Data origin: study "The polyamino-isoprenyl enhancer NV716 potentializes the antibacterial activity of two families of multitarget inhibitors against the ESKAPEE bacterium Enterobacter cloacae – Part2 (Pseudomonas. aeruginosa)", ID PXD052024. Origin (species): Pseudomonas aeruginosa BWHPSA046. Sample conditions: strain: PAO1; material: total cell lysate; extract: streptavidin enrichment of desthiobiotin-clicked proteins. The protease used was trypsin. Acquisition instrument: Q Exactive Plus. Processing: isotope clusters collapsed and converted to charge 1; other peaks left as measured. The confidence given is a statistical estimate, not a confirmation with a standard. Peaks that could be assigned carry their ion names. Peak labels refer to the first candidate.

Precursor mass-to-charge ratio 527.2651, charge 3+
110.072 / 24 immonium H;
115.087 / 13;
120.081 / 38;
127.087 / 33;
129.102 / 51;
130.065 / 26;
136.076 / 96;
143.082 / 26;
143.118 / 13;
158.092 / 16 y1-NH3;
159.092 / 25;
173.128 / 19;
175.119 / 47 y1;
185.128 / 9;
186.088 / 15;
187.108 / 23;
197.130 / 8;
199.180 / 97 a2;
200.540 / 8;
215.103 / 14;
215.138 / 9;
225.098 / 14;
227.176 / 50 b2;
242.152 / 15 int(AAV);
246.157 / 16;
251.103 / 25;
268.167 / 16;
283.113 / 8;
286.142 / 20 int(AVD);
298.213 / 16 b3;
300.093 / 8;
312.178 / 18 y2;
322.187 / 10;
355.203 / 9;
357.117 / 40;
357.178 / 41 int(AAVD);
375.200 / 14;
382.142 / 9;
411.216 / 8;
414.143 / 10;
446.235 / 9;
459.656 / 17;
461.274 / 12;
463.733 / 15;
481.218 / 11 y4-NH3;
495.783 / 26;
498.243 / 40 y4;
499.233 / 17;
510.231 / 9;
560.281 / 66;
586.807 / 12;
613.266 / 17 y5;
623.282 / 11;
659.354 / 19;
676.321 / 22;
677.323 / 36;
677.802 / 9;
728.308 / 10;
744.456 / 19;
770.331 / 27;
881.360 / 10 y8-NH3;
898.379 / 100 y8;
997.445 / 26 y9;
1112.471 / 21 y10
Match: ILAAVDVGNNDGEHR [toss-up] / IIAAVDVGNNDGEHR [toss-up]
The sequence fits with Ile and with Leu.